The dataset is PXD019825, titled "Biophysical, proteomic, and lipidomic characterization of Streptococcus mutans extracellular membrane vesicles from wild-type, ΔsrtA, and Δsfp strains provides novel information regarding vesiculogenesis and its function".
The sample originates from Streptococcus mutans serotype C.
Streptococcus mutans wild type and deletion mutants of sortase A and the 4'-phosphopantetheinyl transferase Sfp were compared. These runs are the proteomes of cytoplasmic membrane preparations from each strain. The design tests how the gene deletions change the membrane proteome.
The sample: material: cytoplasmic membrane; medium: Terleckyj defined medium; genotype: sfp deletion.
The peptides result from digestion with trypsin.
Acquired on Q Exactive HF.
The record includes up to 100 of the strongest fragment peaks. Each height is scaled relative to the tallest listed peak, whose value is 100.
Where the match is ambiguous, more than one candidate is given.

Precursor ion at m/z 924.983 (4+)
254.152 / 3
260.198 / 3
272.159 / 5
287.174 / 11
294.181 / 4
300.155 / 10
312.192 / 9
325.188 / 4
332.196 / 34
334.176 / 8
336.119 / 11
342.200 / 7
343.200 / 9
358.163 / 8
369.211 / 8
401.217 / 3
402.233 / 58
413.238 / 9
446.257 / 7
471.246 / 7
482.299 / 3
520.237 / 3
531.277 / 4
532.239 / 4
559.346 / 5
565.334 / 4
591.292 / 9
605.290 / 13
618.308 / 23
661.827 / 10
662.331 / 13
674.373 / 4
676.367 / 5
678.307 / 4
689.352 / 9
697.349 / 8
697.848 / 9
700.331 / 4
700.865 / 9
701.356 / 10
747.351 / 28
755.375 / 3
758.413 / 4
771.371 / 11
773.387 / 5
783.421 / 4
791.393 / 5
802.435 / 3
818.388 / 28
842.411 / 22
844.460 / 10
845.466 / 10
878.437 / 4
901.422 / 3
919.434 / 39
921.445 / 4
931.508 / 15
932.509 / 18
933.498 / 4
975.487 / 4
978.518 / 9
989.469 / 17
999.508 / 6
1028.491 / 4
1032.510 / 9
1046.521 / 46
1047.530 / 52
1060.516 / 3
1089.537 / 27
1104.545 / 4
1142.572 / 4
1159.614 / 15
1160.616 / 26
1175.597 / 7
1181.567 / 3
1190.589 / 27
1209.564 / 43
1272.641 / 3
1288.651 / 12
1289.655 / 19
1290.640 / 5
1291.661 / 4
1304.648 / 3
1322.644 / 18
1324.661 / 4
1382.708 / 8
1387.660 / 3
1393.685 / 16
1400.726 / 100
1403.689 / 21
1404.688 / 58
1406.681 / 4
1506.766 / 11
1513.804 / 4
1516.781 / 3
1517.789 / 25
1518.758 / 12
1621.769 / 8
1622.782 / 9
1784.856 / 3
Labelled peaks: {"y14": 1400.726, "y4": 402.233, "b11": 1209.564, "y9": 919.434, "y7": 747.351, "y8": 818.388, "y11": 1089.537, "y12": 1190.589, "y6": 618.308, "b8": 842.411, "b12": 1322.644, "b9": 989.469, "b13": 1393.685, "b12 2+ 13C": 662.331, "b11 2+": 605.290, "b14": 1506.766, "b7": 771.371, "y3-H2O": 287.174, "DYG internal": 336.119, "b12 2+": 661.827, "ALD internal": 300.155, "y14 2+": 700.865, "PIT internal": 312.192, "LALD internal": 413.238, "y10": 1032.510, "b13 2+ 13C": 697.848, "b13 2+": 697.349, "y14-H2O": 1382.708, "PITG internal": 369.211, "b3": 334.176, "GLT internal": 272.159, "PIT-H2O internal": 294.181, "b17 2+": 921.445, "y15": 1513.804, "y5": 531.277, "b6": 700.331, "b10-H2O": 1028.491, "b25-NH3 2+": 1324.661, "b12-H2O": 1304.648, "PITGL internal": 482.299, "b16": 1784.856, "y9-H2O": 901.422, "a11": 1181.567}
Assignment: SFVTQHAAFGYLALDYGLTQIPITGLTAESEPSAK 0.90
Modifications: none | Explained intensity: 53% | Species: Streptococcus mutans | Observed mass: 3695.903 Da | Stretches of unproven order: S1-V3, T4-H6, G10-Y11, D15-Y16, L18-Q20, P22-I23, P32-K35